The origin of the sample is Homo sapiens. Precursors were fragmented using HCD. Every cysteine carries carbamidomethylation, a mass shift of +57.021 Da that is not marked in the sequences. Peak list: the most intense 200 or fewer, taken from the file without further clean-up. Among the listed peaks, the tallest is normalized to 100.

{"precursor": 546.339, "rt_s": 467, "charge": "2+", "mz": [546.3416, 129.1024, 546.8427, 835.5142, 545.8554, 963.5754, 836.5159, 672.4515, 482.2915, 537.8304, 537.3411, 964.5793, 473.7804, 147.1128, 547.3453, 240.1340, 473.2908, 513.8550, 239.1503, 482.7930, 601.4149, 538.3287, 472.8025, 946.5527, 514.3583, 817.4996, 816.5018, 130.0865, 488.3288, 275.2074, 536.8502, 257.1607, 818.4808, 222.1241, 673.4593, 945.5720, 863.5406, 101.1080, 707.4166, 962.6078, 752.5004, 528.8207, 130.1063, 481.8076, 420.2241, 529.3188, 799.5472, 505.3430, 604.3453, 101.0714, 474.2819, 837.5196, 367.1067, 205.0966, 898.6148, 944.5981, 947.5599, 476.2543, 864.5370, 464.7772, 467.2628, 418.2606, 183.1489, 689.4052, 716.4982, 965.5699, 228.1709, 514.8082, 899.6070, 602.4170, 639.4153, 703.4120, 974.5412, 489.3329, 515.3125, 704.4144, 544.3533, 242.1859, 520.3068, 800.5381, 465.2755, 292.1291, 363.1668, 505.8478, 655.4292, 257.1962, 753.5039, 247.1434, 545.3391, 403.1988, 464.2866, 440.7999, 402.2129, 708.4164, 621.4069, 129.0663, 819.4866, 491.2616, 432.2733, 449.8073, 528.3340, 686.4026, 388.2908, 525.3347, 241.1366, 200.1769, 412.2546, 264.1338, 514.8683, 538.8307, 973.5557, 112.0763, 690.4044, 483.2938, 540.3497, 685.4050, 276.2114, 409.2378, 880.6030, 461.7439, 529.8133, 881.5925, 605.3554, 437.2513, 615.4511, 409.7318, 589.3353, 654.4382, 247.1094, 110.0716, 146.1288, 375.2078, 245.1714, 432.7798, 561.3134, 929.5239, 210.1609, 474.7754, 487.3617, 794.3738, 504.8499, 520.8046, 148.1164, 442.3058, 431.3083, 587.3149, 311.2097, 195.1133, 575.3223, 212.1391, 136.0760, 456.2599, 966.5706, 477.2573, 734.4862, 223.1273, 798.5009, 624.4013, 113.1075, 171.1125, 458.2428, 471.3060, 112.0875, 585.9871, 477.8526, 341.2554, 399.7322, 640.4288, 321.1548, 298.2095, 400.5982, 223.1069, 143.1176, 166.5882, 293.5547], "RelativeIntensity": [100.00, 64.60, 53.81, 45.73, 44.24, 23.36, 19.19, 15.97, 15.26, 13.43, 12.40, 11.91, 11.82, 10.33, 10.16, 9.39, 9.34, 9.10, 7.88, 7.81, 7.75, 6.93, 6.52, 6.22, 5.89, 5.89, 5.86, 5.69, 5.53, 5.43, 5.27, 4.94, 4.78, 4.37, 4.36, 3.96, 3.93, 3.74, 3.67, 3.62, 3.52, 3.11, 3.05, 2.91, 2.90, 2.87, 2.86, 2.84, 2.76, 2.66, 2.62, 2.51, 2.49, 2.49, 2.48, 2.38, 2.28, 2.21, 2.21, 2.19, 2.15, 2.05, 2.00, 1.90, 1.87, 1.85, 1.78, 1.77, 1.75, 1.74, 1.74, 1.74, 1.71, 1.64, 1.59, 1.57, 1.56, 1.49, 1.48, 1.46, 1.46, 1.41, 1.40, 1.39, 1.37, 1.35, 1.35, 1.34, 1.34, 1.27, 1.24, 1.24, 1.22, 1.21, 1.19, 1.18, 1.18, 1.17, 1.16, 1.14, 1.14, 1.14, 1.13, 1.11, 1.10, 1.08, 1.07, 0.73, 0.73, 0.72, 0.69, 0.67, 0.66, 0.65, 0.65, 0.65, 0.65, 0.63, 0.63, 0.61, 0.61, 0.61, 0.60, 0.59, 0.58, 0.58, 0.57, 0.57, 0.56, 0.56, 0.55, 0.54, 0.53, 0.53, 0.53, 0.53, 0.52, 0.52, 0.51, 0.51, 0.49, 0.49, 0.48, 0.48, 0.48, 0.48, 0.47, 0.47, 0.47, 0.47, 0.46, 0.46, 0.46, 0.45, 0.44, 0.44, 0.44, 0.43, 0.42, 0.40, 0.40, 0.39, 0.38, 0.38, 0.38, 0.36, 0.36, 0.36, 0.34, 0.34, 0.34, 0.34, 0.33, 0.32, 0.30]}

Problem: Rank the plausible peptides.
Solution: KQYALGRKK, 99%

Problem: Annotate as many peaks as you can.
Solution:
147.1128	y(1)+ +K
275.2074	y(2)+ +K
431.3083	y(3)+ +R
488.3288	y(4)+ +G
601.4149	y(5)+ +L
672.4515	y(6)+ +A
835.5142	y(7)+ +Y
418.2606	y(7)++
963.5754	y(8)+ +Q
482.2915	y(8)++
257.1607	b(2)+ +KQ
420.2241	b(3)+ +Y
491.2616	b(4)+ +A
604.3453	b(5)+ +L
409.2378	b(7)++ +GR
129.1024	y(1)-H2O+
130.0865	y(1)-NH3+
257.1962	y(2)-H2O+
471.3060	y(4)-NH3+
655.4292	y(6)-NH3+
818.4808	y(7)-NH3+
946.5527	y(8)-NH3+
473.7804	y(8)-NH3++
239.1503	b(2)-H2O+
240.1340	b(2)-NH3+
402.2129	b(3)-H2O+
403.1988	b(3)-NH3+
587.3149	b(5)-NH3+
101.1080	a(1)+
546.3416	prec++
143.1176	LG-CO internal
171.1125	LG internal
264.1338	QY-CO internal
292.1291	QY internal
363.1668	QYA internal
101.0714	imm. Q
112.0875	imm. R-NH3
136.0760	imm. Y
130.1063	y(1)-H2O+ 13C
148.1164	y(1)+ 13C
241.1366	b(2)-NH3+ 13C
276.2114	y(2)+ 13C
474.2819	y(8)-NH3++ 13C
482.7930	y(8)++ 13C
483.2938	y(8)++ 13C2
489.3329	y(4)+ 13C
546.8427	prec++ 13C
547.3453	prec++ 13C2
602.4170	y(5)+ 13C
673.4593	y(6)+ 13C
819.4866	y(7)-NH3+ 13C
836.5159	y(7)+ 13C
837.5196	y(7)+ 13C2
947.5599	y(8)-NH3+ 13C
964.5793	y(8)+ 13C

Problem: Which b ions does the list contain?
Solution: b2, b3, b4, b5 and b7.

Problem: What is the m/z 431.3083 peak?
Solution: That's y(3)+ at m/z 431.3083, in other words the last 3 residues (RKK), charge 1+.